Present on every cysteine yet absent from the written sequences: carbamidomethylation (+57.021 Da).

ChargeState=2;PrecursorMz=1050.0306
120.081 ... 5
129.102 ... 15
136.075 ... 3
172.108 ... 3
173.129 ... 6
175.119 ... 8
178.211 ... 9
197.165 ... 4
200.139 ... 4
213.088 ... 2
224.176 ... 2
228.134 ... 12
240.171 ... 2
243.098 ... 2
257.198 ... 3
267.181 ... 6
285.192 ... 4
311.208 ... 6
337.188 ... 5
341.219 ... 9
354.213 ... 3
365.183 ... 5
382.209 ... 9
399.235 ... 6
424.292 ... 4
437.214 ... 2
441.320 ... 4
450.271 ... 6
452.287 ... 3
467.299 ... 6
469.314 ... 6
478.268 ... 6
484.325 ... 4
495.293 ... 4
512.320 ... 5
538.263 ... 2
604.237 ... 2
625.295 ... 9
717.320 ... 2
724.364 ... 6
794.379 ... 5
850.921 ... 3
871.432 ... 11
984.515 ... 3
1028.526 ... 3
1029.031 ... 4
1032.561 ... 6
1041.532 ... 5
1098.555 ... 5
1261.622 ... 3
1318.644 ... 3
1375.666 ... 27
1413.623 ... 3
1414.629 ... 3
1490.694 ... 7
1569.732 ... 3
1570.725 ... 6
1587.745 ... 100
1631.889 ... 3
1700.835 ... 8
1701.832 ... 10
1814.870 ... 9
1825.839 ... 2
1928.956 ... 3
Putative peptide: (ac)-KIN(deam)LPDGGYNIFVSTFDR
Certainty: near certain
Chemical formula: C96H143N23O30 | Calculated monoisotopic mass: 2098.0371 Da | Precursor error: +4.5 ppm | Explained intensity: 50% | Bond coverage: 13 of 17
Annotated peaks: 120.081 = F immonium | 136.075 = Y immonium | 175.119 = y1 | 200.139 = internal NI-28 | 213.088 = internal PD | 228.134 = internal NI | 437.214 = y3 | 538.263 = y4 | 604.237 = internal PDGGYN | 625.295 = y5 | 794.379 = y14^2+ | 850.921 = y15^2+ | 871.432 = y7 | 984.515 = y8 | 1098.555 = y9 | 1261.622 = y10 | 1318.644 = y11 | 1490.694 = y13 | 1569.732 = y14-18 | 1570.725 = y14-17 | 1587.745 = y14 | 1700.835 = y15 | 1701.832 = y15 M+1 | 1928.956 = y17

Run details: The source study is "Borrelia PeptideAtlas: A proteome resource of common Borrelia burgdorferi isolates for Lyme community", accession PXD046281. Sampled organism(s): Borreliella burgdorferi. Experimental condition: run type: fraction series; strain: B31-5A4; extract: total proteome, high pH reversed-phase fractionation; fraction: fraction 9.